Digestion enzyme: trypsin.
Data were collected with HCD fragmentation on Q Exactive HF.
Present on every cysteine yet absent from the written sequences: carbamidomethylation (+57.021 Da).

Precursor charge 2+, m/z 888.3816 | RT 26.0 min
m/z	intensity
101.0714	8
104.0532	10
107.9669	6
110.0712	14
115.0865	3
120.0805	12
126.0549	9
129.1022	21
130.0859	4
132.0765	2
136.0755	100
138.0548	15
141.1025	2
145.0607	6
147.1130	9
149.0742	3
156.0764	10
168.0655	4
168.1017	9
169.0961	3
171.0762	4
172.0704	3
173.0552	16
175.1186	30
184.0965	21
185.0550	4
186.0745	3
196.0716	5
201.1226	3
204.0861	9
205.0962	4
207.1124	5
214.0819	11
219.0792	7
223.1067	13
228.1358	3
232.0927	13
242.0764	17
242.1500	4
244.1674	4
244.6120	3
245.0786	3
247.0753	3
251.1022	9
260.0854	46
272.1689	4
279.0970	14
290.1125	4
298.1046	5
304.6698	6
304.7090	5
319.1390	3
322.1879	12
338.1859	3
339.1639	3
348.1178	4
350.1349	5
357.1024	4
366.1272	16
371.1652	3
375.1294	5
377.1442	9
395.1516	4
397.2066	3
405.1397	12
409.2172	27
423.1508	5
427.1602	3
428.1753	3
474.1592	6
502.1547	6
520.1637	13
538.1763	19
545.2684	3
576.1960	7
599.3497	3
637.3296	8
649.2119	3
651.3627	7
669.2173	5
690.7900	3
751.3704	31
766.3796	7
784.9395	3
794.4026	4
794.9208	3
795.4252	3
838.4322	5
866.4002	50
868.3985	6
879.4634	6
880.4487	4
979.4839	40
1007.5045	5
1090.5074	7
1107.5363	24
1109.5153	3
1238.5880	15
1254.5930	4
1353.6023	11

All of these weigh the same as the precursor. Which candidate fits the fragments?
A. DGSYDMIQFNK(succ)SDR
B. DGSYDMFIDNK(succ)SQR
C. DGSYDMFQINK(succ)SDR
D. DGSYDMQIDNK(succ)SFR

Candidate D, DGSYDMQIDNK(succ)SFR. Per candidate, the matched b and y ions number 10 for A, 9 for B, 9 for C and 15 for D.

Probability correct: 99%
Fragment assignments: {"175.12": "y1", "322.19": "y2", "409.22": "y3", "637.33": "y4", "751.37": "y5", "866.40": "y6", "979.48": "y7", "1107.54": "y8", "1238.59": "y9", "1353.60": "y10", "173.06": "b2", "260.09": "b3", "423.15": "b4", "538.18": "b5", "669.22": "b6", "1090.51": "y8-NH3", "545.27": "y8-H2O²⁺", "242.08": "b3-H2O", "405.14": "b4-H2O", "520.16": "b5-H2O", "145.06": "a2", "232.09": "a3", "219.08": "internal DM-CO", "223.11": "internal SY-CO", "242.15": "internal QI", "247.08": "internal DM", "251.10": "internal SY", "279.10": "internal YD", "348.12": "internal SYD-H2O", "366.13": "internal SYD", "375.13": "internal DMQ", "101.07": "imm. Q", "104.05": "imm. M", "120.08": "imm. F", "136.08": "imm. Y"}